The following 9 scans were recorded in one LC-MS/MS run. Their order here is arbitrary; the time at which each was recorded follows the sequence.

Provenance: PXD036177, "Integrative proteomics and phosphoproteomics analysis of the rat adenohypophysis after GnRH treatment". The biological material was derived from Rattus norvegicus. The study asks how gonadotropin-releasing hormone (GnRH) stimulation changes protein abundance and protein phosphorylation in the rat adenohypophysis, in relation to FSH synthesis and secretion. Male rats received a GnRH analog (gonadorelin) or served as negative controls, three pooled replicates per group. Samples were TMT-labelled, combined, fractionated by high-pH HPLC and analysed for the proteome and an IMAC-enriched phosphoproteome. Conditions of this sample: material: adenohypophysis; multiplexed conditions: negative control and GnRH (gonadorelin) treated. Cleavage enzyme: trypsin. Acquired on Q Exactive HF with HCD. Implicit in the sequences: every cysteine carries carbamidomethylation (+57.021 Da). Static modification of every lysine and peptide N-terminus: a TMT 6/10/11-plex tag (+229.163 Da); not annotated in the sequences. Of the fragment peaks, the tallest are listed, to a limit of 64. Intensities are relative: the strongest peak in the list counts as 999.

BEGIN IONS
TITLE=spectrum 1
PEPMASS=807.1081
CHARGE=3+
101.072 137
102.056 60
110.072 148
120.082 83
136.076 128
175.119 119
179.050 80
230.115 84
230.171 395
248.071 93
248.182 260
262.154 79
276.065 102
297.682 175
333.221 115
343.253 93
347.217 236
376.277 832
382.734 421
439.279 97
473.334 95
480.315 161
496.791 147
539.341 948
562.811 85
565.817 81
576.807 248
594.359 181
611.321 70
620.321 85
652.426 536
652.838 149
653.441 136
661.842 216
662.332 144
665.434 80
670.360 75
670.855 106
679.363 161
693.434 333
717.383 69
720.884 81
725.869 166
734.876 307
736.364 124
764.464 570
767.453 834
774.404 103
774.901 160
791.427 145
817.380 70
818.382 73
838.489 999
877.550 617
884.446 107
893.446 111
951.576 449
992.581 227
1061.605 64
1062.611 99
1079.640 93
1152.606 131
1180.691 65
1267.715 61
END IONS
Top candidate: IHNVALN[+0.9840]CSTQLADLYK, 99%
Matched peaks: y1 +K (376.277); y2 +Y (539.341); y3 +L (652.426); y4 +D (767.453); y5 +A (838.489); y6 +L (951.576); y7 +Q (1079.640); y8 +T (1180.691); y9 +S (1267.715); b1 +I (343.253); b2 +H (480.315); b3 +N (594.359); b3^2 (297.682); b4 +V (693.434); b4^2 (347.217); b5 +A (764.464); b5^2 (382.734); b6 +L (877.550); b6^2 (439.279); b7 +N[+0.9840] (992.581); b7^2 (496.791); b8 +C (1152.606); b8^2 (576.807); b9^2 +S (620.321); b11^2 +TQ (734.876); b12^2 +L (791.427); b14^2 +AD (884.446); y7-17 (1062.611); b9-18^2 (611.321); b10-18^2 (661.842); b10-17^2 (662.332); b11-18^2 (725.869); a4 (665.434); int(TQ) (230.115); int(CS) (248.071); int(N[+0.9840]C) (276.065); Imm-Q (101.072); Imm-H (110.072); Imm-Y (136.076); tag ion (230.171)
Recorded at 44.9 min

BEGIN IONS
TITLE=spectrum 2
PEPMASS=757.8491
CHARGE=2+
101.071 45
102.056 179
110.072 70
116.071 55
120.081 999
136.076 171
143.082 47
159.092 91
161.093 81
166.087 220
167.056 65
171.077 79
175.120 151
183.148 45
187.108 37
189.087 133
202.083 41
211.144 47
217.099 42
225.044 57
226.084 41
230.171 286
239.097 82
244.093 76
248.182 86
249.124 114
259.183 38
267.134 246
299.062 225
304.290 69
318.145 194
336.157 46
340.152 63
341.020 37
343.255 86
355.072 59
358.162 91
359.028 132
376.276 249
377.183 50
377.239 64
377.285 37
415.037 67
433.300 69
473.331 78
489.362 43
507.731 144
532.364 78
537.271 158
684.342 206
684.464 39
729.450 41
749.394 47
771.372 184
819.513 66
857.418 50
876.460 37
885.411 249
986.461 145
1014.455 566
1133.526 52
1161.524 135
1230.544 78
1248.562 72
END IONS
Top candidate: FCFSNEFSTF, 99%
Matched peaks: y1 +F (166.087); y2 +T (267.134); b1 +F (377.239); b2 +C (537.271); b3 +F (684.342); b4 +S (771.372); b5 +N (885.411); b6 +E (1014.455); b7 +F (1161.524); b8 +S (1248.562); y2-18 (249.124); y3-18 (336.157); b8-18 (1230.544); a5 (857.418); a6 (986.461); a7 (1133.526); int(ST-28) (161.093); int(ST-18) (171.077); int(ST) (189.087); int(SN) (202.083); int(NE-18) (226.084); int(NE) (244.093); Imm-E (102.056); Imm-F (120.081); tag ion (230.171)
Recorded at 52.9 min

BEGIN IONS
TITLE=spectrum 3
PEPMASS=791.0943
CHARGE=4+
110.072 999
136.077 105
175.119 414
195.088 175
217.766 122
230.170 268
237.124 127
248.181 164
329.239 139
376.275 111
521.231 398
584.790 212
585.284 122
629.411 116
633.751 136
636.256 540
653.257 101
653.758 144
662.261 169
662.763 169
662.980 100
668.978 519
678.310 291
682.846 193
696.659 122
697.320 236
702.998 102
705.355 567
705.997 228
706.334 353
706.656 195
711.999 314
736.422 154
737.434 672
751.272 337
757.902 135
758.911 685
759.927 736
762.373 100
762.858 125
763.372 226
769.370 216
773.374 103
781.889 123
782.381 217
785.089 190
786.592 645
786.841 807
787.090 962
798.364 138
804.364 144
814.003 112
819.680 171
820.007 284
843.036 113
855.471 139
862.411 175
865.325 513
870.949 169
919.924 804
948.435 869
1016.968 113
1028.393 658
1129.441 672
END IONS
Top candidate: VTCDGSYRPVCAQDGHTYNN[+0.9840]DCWR, 95%
Matched peaks: y1 +R (175.119); y3 +CW (521.231); y4 +D (636.256); y5 +N[+0.9840] (751.272); y6 +N (865.325); y7 +Y (1028.393); y8 +T (1129.441); y9^2 +H (633.751); y10^2 +G (662.261); y20^3 (819.680); b1 +V (329.239); b4 +TCD (705.355); b5 +G (762.373); b8^2 +SYR (584.790); b10^2 +PV (682.846); b11^2 +C (762.858); b12^2 +A (798.364); b13^2 +Q (862.411); b14^2 +D (919.924); b15^2 +G (948.435); b16^2 +H (1016.968); b16^3 (678.310); b17^3 +T (711.999); b19^3 +YN (804.364); y10-18^2 (653.257); y10-17^2 (653.758); parent-18^4 (786.592); parent-17^4 (786.841); int(GH) (195.088); Imm-H (110.072); Imm-Y (136.077); tag ion (230.170); y10^2 isotope (662.763); parent-17^4 isotope (787.090); y20^3 isotope (820.007)
Recorded at 26.1 min

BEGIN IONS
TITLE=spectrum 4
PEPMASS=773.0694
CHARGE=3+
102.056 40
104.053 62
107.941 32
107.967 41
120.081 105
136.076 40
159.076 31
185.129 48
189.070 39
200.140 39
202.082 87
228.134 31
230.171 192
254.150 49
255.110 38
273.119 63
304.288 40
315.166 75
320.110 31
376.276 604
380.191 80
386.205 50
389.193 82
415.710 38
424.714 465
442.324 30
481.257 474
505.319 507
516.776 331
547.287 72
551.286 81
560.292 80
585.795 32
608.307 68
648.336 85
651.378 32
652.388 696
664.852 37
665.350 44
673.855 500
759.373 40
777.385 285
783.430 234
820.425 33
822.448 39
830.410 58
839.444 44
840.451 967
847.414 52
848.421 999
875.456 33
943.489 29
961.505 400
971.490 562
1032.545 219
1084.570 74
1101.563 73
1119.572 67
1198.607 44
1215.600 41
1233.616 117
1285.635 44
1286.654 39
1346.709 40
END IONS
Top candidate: STETEALASNLMGMFEK, 99%
Matched peaks: y1 +K (376.276); y2 +E (505.319); y3 +F (652.388); y4 +M (783.430); y5 +G (840.451); y6 +M (971.490); y7 +L (1084.570); y8 +N (1198.607); y9 +S (1285.635); b3 +STE (547.287); b4 +T (648.336); b5 +E (777.385); b6 +A (848.421); b7 +L (961.505); b8 +A (1032.545); b9 +S (1119.572); b10 +N (1233.616); b11 +L (1346.709); y5-18 (822.448); b5-18 (759.373); b6-18 (830.410); b7-18 (943.489); b9-18 (1101.563); b10-18 (1215.600); a6 (820.425); int(AS) (159.076); int(AL) (185.129); int(MG) (189.070); int(NL-28) (200.140); int(SN) (202.082); int(NL) (228.134); int(ASN-18) (255.110); int(ASN) (273.119); int(SNL) (315.166); int(MGM) (320.110); int(LASN) (386.205); Imm-E (102.056); Imm-M (104.053); Imm-F (120.081); tag ion (230.171)
Recorded at 54.0 min

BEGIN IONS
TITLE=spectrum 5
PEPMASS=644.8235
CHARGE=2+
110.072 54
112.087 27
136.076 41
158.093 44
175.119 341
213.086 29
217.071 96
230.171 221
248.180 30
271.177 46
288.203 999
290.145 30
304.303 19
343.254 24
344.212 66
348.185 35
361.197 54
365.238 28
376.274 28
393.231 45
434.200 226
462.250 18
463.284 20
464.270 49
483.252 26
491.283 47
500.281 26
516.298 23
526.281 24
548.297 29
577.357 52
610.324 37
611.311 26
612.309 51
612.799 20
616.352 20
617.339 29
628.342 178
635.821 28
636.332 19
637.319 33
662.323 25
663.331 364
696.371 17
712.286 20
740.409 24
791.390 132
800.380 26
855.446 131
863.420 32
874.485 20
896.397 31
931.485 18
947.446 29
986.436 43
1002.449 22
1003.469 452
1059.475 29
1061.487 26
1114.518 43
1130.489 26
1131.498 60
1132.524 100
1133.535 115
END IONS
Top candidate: YAIYDSGDR, 99%
Matched peaks: y1 +R (175.119); y2 +D (290.145); y4 +SG (434.200); y6 +YD (712.286); y8 +AI (896.397); b1 +Y (393.231); b2 +A (464.270); b3 +I (577.357); b4 +Y (740.409); b5 +D (855.446); b8 +SGD (1114.518); y1-17 (158.093); a1 (365.238); parent-18^2 (635.821); Imm-R-17 (112.087); Imm-Y (136.076); tag ion (230.171)
Recorded at 25.5 min

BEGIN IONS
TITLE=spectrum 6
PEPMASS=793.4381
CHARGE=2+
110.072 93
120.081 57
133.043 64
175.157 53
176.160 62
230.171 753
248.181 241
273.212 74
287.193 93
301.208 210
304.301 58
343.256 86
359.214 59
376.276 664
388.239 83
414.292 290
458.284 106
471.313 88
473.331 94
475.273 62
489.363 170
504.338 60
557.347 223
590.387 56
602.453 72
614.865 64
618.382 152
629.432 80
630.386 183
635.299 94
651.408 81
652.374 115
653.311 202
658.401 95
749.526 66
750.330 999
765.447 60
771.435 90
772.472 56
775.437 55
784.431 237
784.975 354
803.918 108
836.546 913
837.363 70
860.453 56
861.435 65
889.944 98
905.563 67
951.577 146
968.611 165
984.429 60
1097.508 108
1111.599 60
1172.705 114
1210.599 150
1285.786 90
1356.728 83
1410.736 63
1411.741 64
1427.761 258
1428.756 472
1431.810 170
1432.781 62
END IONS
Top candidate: GTSCN[+0.9840]SFLLK, 99%
Matched peaks: y1 +K (376.276); y2 +L (489.363); y3 +L (602.453); y4 +F (749.526); y5 +S (836.546); y6 +N[+0.9840] (951.577); y7 +C (1111.599); b1 +G (287.193); b2 +T (388.239); b3 +S (475.273); b4 +C (635.299); b5 +N[+0.9840] (750.330); b6 +S (837.363); b7 +F (984.429); b8 +L (1097.508); b9 +L (1210.599); parent-18^2 (784.431); Imm-F (120.081); Imm-C(cam) (133.043); tag ion (230.171)
Recorded at 39.9 min

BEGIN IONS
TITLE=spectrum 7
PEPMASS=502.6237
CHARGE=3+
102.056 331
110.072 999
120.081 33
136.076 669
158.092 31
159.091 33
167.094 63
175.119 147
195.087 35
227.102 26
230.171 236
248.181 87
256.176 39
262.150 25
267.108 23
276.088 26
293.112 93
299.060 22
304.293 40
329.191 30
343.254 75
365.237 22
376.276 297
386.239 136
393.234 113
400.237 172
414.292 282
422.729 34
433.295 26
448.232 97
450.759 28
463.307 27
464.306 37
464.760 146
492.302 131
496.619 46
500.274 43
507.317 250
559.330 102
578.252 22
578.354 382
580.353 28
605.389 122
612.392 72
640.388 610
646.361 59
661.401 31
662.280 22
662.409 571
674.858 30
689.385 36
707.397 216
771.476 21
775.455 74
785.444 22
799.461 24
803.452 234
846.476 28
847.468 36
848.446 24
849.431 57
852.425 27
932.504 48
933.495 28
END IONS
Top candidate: YVLGHEAMK, 99%
Matched peaks: y1 +K (376.276); y2 +M (507.317); y3 +A (578.354); y4 +E (707.397); y5^2 +H (422.729); b1 +Y (393.234); b2 +V (492.302); b3 +L (605.389); b4 +G (662.409); b5 +H (799.461); b5^2 (400.237); b6^2 +E (464.760); b7^2 +A (500.274); y4-18 (689.385); a1 (365.237); a2 (464.306); a5 (771.476); parent-18^3 (496.619); int(GH-28) (167.094); int(GH) (195.087); int(HE) (267.108); Imm-E (102.056); Imm-H (110.072); Imm-Y (136.076); tag ion (230.171)
Recorded at 27.9 min

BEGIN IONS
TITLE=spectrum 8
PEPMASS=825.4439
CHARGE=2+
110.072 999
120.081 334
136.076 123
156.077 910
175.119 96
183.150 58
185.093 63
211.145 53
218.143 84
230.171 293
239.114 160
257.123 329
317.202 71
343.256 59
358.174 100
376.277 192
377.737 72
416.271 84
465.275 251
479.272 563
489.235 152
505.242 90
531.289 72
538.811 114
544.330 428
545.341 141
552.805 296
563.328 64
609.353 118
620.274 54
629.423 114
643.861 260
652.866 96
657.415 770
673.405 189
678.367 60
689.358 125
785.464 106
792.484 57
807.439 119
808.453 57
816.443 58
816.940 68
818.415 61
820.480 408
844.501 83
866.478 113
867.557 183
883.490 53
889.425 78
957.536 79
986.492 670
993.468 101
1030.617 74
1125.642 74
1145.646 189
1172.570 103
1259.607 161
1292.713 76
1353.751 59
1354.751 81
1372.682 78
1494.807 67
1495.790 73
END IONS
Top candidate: SVQIPIYDFTTH, 99%
Matched peaks: y1 +H (156.077); y2 +T (257.123); y3 +T (358.174); y4 +F (505.242); y5 +D (620.274); y8 +PIY (993.468); b1 +S (317.202); b2 +V (416.271); b3 +Q (544.330); b4 +I (657.415); b6 +PI (867.557); b7 +Y (1030.617); b8 +D (1145.646); b9 +F (1292.713); b11 +TT (1494.807); y2-18 (239.114); a4 (629.423); parent-18^2 (816.443); parent-17^2 (816.940); int(IP-28) (183.150); int(IP) (211.145); int(PIYD) (489.235); Imm-H (110.072); Imm-F (120.081); Imm-Y (136.076); tag ion (230.171)
Recorded at 48.1 min

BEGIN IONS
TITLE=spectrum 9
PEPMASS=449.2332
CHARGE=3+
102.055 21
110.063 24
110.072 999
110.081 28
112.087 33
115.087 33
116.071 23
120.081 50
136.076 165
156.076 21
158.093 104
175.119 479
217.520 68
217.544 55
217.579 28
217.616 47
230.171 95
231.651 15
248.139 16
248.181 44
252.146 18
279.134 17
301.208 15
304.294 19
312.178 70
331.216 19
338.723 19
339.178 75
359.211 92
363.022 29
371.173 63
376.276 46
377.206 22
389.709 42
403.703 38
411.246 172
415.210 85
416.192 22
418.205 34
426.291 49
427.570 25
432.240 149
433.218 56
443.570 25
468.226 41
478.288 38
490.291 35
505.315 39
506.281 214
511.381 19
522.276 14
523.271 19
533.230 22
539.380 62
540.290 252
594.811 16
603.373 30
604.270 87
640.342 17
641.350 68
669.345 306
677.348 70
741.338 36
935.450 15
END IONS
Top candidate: EFYHEVHR, 99%
Matched peaks: y1 +R (175.119); y2 +H (312.178); y3 +V (411.246); y4 +E (540.290); y5 +H (677.348); y5^2 (339.178); b1 +E (359.211); b2 +F (506.281); b3 +Y (669.345); b4^2 +H (403.703); b5 +E (935.450); b5^2 (468.226); y1-17 (158.093); y4-18 (522.276); a1 (331.216); a2 (478.288); a3 (641.350); Imm-E (102.055); Imm-H (110.072); Imm-R-17 (112.087); Imm-F (120.081); Imm-Y (136.076); tag ion (230.171)
Recorded at 15.7 min